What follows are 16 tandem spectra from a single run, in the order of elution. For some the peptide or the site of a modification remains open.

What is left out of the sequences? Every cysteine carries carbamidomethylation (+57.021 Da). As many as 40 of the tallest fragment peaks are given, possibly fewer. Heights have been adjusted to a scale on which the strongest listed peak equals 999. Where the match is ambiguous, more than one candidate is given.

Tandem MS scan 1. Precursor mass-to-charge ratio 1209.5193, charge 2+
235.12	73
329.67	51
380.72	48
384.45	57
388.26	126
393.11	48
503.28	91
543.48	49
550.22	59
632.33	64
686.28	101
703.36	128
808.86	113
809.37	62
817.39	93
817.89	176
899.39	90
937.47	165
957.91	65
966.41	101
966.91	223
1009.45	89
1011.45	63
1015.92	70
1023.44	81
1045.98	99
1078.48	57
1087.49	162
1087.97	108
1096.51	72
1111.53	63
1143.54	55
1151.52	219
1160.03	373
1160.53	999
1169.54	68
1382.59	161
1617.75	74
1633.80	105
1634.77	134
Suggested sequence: T[+79.9663]QSSGQDGRPQ[+0.9840]EEPHAEDLQK (40%); or T[+79.9663]QSSGQDGRPQEEPHAEDLQK isolated at M+1 (40%); or TQS[+79.9663]SGQDGRPQEEPHAEDLQK isolated at M+1 (5%)
Explained peaks, taking the likeliest candidate: {"388.26": "y3", "503.28": "y4", "632.33": "y5", "703.36": "y6", "937.47": "y8", "1634.77": "y14", "817.89": "y14^2", "1617.75": "y14-17", "809.37": "y14-17^2", "686.28": "b7-98", "899.39": "b9-98", "966.91": "b18-98^2", "1023.44": "b19-98^2", "1160.53": "prec-98^2", "235.12": "int PH"}

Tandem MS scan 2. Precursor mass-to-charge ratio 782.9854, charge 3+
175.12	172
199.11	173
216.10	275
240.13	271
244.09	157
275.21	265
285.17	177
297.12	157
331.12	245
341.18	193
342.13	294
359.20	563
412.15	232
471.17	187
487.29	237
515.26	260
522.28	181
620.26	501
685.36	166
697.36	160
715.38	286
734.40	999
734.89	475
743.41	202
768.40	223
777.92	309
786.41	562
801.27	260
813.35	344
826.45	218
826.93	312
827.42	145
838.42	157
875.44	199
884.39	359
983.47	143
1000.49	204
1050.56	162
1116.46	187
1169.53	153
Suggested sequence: RQS[+79.9663]S[+79.9663]VTSQSQDVASLSS[+79.9663]PSR (65%); or RQS[+79.9663]S[+79.9663]VTSQSQDVASLS[+79.9663]SPSR (20%)
Same sequence; the site is what is uncertain.
Explained peaks, taking the likeliest candidate: {"175.12": "y1", "359.20": "y3", "813.35": "y7", "884.39": "y8", "285.17": "b2", "515.26": "y5-98", "715.38": "y7-98", "786.41": "y8-98", "620.26": "b5-98", "801.27": "b6-18", "331.12": "int SQD"}

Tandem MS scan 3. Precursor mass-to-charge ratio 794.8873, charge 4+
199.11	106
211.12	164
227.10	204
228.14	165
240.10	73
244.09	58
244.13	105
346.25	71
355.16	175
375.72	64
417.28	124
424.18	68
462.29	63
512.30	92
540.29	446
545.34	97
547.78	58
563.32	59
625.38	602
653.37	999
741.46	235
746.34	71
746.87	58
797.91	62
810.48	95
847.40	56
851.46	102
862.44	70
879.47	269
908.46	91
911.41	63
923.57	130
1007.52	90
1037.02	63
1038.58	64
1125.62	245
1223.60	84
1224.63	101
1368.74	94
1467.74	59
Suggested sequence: ARPSQLPEQSSSAQQN[+0.9840]GSVSDIS[+79.9663]PVQAAKK (70%); or ARPSQLPEQSSSAQQNGSVSDIS[+79.9663]PVQAAKK isolated at M+1 (10%)
The extra dalton could be deamidation or an isotope peak.
Explained peaks, taking the likeliest candidate: {"346.25": "y3", "417.28": "y4", "545.34": "y5", "741.46": "y7", "908.46": "y8", "1223.60": "y11", "228.14": "b2", "540.29": "b5", "653.37": "b6", "375.72": "b7^2", "879.47": "b8", "1007.52": "b9", "547.78": "b10^2", "1467.74": "b14", "810.48": "y8-98", "923.57": "y9-98", "462.29": "y9-98^2", "1038.58": "y10-98", "1125.62": "y11-98", "563.32": "y11-98^2", "1368.74": "y14-98", "211.12": "b2-17", "862.44": "b8-17", "847.40": "b16-17^2", "512.30": "a5", "625.38": "a6", "199.11": "int PE-28", "227.10": "int PE", "244.09": "int QN[+0.9840]", "244.13": "int GSV", "355.16": "int PEQ"}

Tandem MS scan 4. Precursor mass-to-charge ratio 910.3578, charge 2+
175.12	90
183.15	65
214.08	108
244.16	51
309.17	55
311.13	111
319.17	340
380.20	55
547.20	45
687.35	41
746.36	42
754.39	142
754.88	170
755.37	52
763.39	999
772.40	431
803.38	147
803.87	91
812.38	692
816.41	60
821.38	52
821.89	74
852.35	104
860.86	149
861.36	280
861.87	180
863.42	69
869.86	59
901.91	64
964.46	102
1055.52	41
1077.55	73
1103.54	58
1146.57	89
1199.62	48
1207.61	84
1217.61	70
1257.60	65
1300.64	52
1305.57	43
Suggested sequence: S[+79.9663]RT[+79.9663]AS[+79.9663]LTSAASIDGSR (90%)
Explained peaks: {"175.12": "y1", "319.17": "y3", "863.42": "y9", "964.46": "y10", "1077.55": "y11", "687.35": "y7-18", "1146.57": "y12-98", "1217.61": "y13-98", "861.36": "prec-98^2"}

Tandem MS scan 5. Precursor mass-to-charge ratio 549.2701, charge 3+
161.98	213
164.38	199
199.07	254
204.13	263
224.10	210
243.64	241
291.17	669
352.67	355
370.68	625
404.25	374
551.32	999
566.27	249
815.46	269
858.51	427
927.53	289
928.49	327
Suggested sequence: ESTSSKS[+79.9663]PPIFLSGK isolated at M+1 (50%); or ES[+79.9663]TSSKSPPIFLSGK isolated at M+1 (20%); or ESTSS[+79.9663]KSPPIFLSGK isolated at M+1 (10%); or ESTS[+79.9663]SKSPPIFLSGK isolated at M+1 (10%)
Same sequence; the site is what is uncertain.
Explained peaks, taking the likeliest candidate: {"204.13": "y2", "291.17": "y3", "404.25": "y4", "551.32": "y5", "858.51": "y8", "927.53": "y9-98", "199.07": "b2-18"}

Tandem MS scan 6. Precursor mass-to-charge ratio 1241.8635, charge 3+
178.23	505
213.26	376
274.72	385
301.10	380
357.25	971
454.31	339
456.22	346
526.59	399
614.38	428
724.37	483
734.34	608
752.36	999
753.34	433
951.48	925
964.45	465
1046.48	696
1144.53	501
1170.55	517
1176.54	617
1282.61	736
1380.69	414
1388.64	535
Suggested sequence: EKEDLHPDPEVQSAKDETFGEYS[+79.9663]DS[+79.9663]DEKPLK isolated at M+1 (10%); or EKEDLHPDPEVQS[+79.9663]AKDETFGEYS[+79.9663]DSDEKPLK isolated at M+1 (10%); or EKEDLHPDPEVQSAKDETFGEY[+79.9663]S[+79.9663]DSDEKPLK isolated at M+1 (5%); or EKEDLHPDPEVQS[+79.9663]AKDETFGEYSDS[+79.9663]DEKPLK isolated at M+1 (5%)
Same sequence; the site is what is uncertain.
Explained peaks, taking the likeliest candidate: {"357.25": "y3", "614.38": "y5", "752.36": "b6", "964.45": "b8", "734.34": "b6-18", "724.37": "a6"}

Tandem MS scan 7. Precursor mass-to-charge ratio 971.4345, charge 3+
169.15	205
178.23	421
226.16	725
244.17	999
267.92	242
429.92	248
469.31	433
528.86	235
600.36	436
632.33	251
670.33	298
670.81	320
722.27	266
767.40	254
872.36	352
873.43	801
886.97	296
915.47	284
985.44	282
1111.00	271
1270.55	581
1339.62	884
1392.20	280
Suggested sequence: QADSETKEIITEEPS[+79.9663]EEEADMPKPK isolated at M+1 (60%)
Explained peaks: {"244.17": "y2", "469.31": "y4", "600.36": "y5", "915.47": "y8", "226.16": "y2-18", "1339.62": "y12-98", "670.33": "y12-98^2", "872.36": "b8-17", "985.44": "b9-17"}

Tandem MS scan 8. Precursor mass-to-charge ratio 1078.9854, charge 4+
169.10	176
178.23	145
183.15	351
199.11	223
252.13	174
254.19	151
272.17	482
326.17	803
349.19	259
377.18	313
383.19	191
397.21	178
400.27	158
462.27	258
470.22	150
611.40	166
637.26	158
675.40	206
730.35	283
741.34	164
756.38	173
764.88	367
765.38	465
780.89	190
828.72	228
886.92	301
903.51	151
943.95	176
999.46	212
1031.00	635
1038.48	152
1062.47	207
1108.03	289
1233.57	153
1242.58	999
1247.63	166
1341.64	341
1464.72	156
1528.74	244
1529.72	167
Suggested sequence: EPAPLNGS[+79.9663]AAELPATKEENQTGPTTTPS[+79.9663]DTQDLDM[+15.9949]KKPR isolated at M+1 (20%); or EPAPLNGSAAELPATKEENQTGPTTT[+79.9663]PS[+79.9663]DTQDLDM[+15.9949]KKPR isolated at M+1 (10%); or EPAPLNGSAAELPAT[+79.9663]KEENQTGPTTTPS[+79.9663]DTQDLDM[+15.9949]KKPR isolated at M+1 (5%); or EPAPLN[+0.9840]GSAAELPAT[+79.9663]KEENQTGPTTT[+79.9663]PSDTQDLDM[+15.9949]KKPR (5%)
Explained peaks, taking the likeliest candidate: {"272.17": "y2", "400.27": "y3", "675.40": "y5", "903.51": "y7", "1247.63": "y10", "611.40": "y5-64", "1528.74": "y13-98", "764.88": "y13-98^2", "1108.03": "y20-98^2", "377.18": "b4-18", "1233.57": "b24-18^2", "199.11": "a2", "765.38": "y13-98^2 iso1"}

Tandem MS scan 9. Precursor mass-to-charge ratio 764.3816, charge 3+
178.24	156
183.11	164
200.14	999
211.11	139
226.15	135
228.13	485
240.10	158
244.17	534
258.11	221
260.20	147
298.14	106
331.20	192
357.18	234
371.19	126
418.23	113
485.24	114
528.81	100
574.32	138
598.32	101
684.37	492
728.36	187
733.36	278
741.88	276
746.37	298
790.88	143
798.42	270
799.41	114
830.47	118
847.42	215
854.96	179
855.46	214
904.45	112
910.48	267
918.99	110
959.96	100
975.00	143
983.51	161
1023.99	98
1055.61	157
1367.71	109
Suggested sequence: NLEQILN[+0.9840]GGES[+79.9663]PKQKGQEIK (90%)
Explained peaks: {"260.20": "y2", "574.32": "y5", "830.47": "y7", "1055.61": "y9", "733.36": "y13^2", "790.88": "y14^2", "847.42": "y15^2", "228.13": "b2", "357.18": "b3", "485.24": "b4", "598.32": "b5", "1367.71": "y13-98", "684.37": "y13-98^2", "741.88": "y14-98^2", "798.42": "y15-98^2", "854.96": "y16-98^2", "918.99": "y17-98^2", "983.51": "y18-98^2", "1023.99": "y18-17^2", "211.11": "b2-17", "746.37": "b14-98^2", "200.14": "a2", "226.15": "int PK", "240.10": "int EQ-18", "258.11": "int EQ", "371.19": "int LEQ", "855.46": "y16-98^2 iso1"}

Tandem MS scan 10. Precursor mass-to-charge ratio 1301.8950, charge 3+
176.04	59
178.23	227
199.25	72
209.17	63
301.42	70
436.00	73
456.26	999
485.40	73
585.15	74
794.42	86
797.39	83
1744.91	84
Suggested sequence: VVETQWDVSSAASPESPEECARPEEPAS[+79.9663]PEDPPSR isolated at M+1 (30%); or VVETQWDVSSAAS[+79.9663]PESPEECARPEEPASPEDPPSR isolated at M+1 (10%); or VVETQWDVSSAASPES[+79.9663]PEECARPEEPASPEDPPSR isolated at M+1 (10%)
Same sequence; the site is what is uncertain.
Explained peaks, taking the likeliest candidate: {"456.26": "y4", "797.39": "y7"}

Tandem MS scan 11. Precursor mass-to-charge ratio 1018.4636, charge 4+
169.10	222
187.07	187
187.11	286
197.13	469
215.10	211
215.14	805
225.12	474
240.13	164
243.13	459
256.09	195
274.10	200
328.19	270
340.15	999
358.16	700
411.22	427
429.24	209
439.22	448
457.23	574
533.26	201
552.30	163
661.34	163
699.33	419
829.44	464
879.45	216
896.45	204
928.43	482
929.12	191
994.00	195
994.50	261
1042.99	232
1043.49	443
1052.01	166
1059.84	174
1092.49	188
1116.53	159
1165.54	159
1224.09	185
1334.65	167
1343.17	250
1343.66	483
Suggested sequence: EIDVLEFGESAPAASKENSAAPS[+79.9663]PGRPQSAS[+79.9663]PAKEEQK isolated at M+1 (45%); or EIDVLEFGESAPAASKENSAAPS[+79.9663]PGRPQS[+79.9663]ASPAKEEQK isolated at M+1 (10%); or EIDVLEFGESAPAASKENSAAPSPGRPQS[+79.9663]AS[+79.9663]PAKEEQK isolated at M+1 (5%)
Same sequence; the site is what is uncertain.
Explained peaks, taking the likeliest candidate: {"533.26": "y4", "661.34": "y5", "829.44": "y7", "243.13": "b2", "358.16": "b3", "457.23": "b4", "1042.99": "y20-98^2", "225.12": "b2-18", "340.15": "b3-18", "439.22": "b4-18", "552.30": "b5-18", "215.14": "a2", "429.24": "a4", "169.10": "int AP", "187.07": "int GE", "187.11": "int DV-28", "215.10": "int DV", "240.13": "int APA", "256.09": "int GES-18", "274.10": "int GES", "328.19": "int IDV", "1043.49": "y20-98^2 iso1"}

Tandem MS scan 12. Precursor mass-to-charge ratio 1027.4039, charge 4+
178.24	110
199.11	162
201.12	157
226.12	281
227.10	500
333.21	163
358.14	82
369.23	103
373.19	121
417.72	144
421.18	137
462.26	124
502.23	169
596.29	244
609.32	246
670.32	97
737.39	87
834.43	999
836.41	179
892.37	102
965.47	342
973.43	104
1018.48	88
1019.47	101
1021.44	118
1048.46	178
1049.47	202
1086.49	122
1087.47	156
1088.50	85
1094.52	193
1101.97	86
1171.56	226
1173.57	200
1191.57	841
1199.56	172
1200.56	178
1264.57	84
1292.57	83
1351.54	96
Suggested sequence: DLKGPS[+79.9663]S[+79.9663]QEDESGGLEDS[+79.9663]PDRGACSTPEMPQFESVK (20%); or DLKGPS[+79.9663]SQEDES[+79.9663]GGLEDS[+79.9663]PDRGACSTPEMPQFESVK (20%); or DLKGPSS[+79.9663]QEDES[+79.9663]GGLEDS[+79.9663]PDRGACSTPEMPQFESVK (20%)
Same sequence; the site is what is uncertain.
Explained peaks, taking the likeliest candidate: {"333.21": "y3", "462.26": "y4", "609.32": "y5", "737.39": "y6", "834.43": "y7", "417.72": "y7^2", "965.47": "y8", "1094.52": "y9", "1191.57": "y10", "596.29": "y10^2", "1018.48": "y18^2", "1101.97": "y19^2", "1173.57": "y10-18", "199.11": "b4-17^2", "201.12": "a2", "226.12": "int PQ", "227.10": "int PE", "358.14": "int PEM", "373.19": "int PQF", "502.23": "int PQFE"}

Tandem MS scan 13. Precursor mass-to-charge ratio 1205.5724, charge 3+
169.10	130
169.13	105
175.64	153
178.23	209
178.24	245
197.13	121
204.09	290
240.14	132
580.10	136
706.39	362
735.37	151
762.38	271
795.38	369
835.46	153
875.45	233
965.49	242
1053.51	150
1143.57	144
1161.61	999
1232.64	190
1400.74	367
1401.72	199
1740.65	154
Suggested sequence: KAGNLYDISEDNS[+79.9663]LQELDQPAAPVAVSSNASTTK isolated at M+1 (35%); or KAGNLYDIS[+79.9663]EDNSLQELDQPAAPVAVSSNASTTK isolated at M+1 (25%)
Same sequence; the site is what is uncertain.
Explained peaks, taking the likeliest candidate: {"795.38": "y8", "965.49": "y10", "1161.61": "y12", "1232.64": "y13", "1400.74": "y15", "762.38": "b7", "875.45": "b8", "240.14": "b3-17", "169.10": "int PA", "169.13": "int PV-28", "197.13": "int PV"}

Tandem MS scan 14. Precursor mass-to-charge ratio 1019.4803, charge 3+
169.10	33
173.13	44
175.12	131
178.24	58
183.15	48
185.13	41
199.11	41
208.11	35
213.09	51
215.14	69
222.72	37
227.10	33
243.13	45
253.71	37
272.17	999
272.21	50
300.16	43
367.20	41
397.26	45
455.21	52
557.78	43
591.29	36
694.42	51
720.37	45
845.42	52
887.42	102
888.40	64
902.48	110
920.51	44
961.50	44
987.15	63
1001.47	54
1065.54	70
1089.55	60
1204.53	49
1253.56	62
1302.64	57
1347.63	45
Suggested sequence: RLNTASEDNLTSLLKQDS[+79.9663]DASSELDPR isolated at M+1 (20%); or RLNTASEDNLTSLLKQDSDASS[+79.9663]ELDPR isolated at M+1 (20%); or RLNTASEDNLTSLLKQDSDAS[+79.9663]SELDPR isolated at M+1 (20%)
Same sequence; the site is what is uncertain.
Explained peaks, taking the likeliest candidate: {"175.12": "y1", "272.17": "y2", "887.42": "b8", "1001.47": "b9", "557.78": "b10^2", "1302.64": "b12", "213.09": "int DP", "215.14": "int LT", "243.13": "int EL", "455.21": "int ELDP"}

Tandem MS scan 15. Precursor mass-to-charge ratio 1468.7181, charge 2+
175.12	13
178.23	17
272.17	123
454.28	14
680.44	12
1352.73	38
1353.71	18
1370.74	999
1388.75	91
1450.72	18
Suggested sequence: LQPMITSETGKALIQTCLNS[+79.9663]PDSPPR isolated at M+2 (25%); or LQPMITSETGKALIQTCLNSPDS[+79.9663]PPR isolated at M+2 (20%)
Same sequence; the site is what is uncertain.
Explained peaks, taking the likeliest candidate: {"175.12": "y1", "272.17": "y2", "1370.74": "b13", "1352.73": "b13-18", "1353.71": "b13-17"}

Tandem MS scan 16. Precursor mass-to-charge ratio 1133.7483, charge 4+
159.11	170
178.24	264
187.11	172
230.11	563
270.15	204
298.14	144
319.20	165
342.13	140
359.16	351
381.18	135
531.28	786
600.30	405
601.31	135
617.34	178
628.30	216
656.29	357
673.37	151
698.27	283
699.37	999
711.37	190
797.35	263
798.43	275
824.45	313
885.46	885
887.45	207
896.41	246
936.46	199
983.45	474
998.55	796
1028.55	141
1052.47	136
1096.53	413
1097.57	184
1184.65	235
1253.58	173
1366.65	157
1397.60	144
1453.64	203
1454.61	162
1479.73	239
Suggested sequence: TQEPAEPQKDELLGFTDQSFS[+79.9663]PEDAES[+79.9663]LSVLSVVS[+79.9663]PDTAK (30%); or TQEPAEPQKDELLGFTDQS[+79.9663]FS[+79.9663]PEDAESLSVLSVVS[+79.9663]PDTAK (25%); or TQEPAEPQKDELLGFT[+79.9663]DQSFS[+79.9663]PEDAESLSVLSVVS[+79.9663]PDTAK (15%); or TQEPAEPQKDELLGFTDQS[+79.9663]FSPEDAES[+79.9663]LSVLSVVS[+79.9663]PDTAK (10%)
Same sequence; the site is what is uncertain.
Explained peaks, taking the likeliest candidate: {"319.20": "y3", "531.28": "y5", "698.27": "y6", "797.35": "y7", "896.41": "y8", "983.45": "y9", "1096.53": "y10", "1052.47": "y19^2", "230.11": "b2", "359.16": "b3", "656.29": "b6", "1253.58": "b11", "1366.65": "b12", "1479.73": "b13", "600.30": "y6-98", "699.37": "y7-98", "798.43": "y8-98", "885.46": "y9-98", "998.55": "y10-98", "1184.65": "y12-98", "342.13": "b3-17", "628.30": "a6", "159.11": "int SV-28", "187.11": "int SV", "298.14": "int EPA", "711.37": "int PQKDEL"}

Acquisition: Sample from Mus musculus. Recorded for this sample: strain: C57; material: sensorimotor cortex homogenate; treatment: alpha-synuclein preformed fibrils; time: 3 months post-injection; extract: phosphopeptide enrichment (PolyMAC). Proteolysis was carried out with trypsin. Fragment spectra were generated by HCD and measured on Orbitrap Fusion Lumos.